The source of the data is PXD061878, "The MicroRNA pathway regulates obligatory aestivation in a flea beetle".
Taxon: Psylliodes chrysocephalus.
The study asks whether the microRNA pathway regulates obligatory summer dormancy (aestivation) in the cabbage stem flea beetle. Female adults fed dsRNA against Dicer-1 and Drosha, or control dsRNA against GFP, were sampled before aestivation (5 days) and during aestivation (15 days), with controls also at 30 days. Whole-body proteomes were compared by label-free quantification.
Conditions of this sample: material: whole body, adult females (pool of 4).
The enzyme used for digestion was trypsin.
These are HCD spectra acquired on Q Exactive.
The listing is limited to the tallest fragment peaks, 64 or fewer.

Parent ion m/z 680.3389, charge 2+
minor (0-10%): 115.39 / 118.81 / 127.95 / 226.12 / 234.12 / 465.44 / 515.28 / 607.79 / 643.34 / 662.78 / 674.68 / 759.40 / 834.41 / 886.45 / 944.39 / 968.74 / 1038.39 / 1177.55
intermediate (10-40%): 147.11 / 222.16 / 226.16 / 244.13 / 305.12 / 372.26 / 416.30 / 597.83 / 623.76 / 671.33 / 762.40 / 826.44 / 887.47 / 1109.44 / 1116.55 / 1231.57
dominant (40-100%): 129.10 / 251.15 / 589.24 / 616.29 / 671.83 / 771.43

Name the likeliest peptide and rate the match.
- KDETDPEEIRK | very high, 99%

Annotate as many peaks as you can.
129.10 -> y1-H2O; 147.11 -> y1; 226.12 -> b2-H2O; 244.13 -> b2; 416.30 -> y3; 589.24 -> b5; 607.79 -> y10-NH3++; 616.29 -> y10++; 671.33 -> parent-H2O++; 671.83 -> parent-NH3++; 771.43 -> y6; 886.45 -> y7; 944.39 -> b8; 1116.55 -> y9; 1231.57 -> y10

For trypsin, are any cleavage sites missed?
Uncut after K1 and R10; total 2.